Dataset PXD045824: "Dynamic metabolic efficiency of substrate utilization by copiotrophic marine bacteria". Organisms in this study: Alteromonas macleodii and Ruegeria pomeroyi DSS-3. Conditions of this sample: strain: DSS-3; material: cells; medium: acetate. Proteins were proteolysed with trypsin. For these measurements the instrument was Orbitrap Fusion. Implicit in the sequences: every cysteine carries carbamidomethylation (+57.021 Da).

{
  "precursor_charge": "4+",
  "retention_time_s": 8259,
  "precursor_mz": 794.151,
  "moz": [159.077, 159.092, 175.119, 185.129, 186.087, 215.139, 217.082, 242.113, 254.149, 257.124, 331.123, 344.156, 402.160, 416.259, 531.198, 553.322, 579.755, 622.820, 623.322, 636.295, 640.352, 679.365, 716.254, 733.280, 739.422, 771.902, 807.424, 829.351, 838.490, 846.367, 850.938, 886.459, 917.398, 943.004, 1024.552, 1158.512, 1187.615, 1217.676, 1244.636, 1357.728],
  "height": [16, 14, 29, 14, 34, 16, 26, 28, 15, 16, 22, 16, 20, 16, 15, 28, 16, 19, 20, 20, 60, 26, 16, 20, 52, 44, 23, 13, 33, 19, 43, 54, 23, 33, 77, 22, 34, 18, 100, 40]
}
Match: TDNAEMALASATLLASAGQLGYGEVVSHQLR
Match probability: 0.99
Not ruled out: none
Modifications: none
Calculated monoisotopic mass: 3172.5823 Da
Intensity explained: 89%
Bonds covered: 22 of 30
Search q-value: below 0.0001
Species: Ruegeria pomeroyi
Residues the ladder does not order: T1-D2, M6-A7, S10-L13, G18-Q19, G23-E24, Q29-L30
Peak labels: 159.077: internal-AS, 175.119: y1, 185.129: internal-AL, 186.087: internal-NA, 215.139: internal-TL, 217.082: b2, 257.124: internal-AGQ, 331.123: b3, 344.156: internal-SAGQ, 402.160: b4, 416.259: y3, 531.198: b5, 553.322: y4, 622.820: y11^2, 623.322: y5-17, 640.352: y5, 679.365: y12^2, 716.254: b7-17, 733.280: b7, 739.422: y6, 771.902: y14^2, 807.424: y15^2, 838.490: y7, 846.367: b8, 850.938: y16^2, 886.459: y17^2, 917.398: b9, 943.004: y18^2, 1024.552: y9, 1158.512: b12-18, 1187.615: y10, 1244.636: y11, 1357.728: y12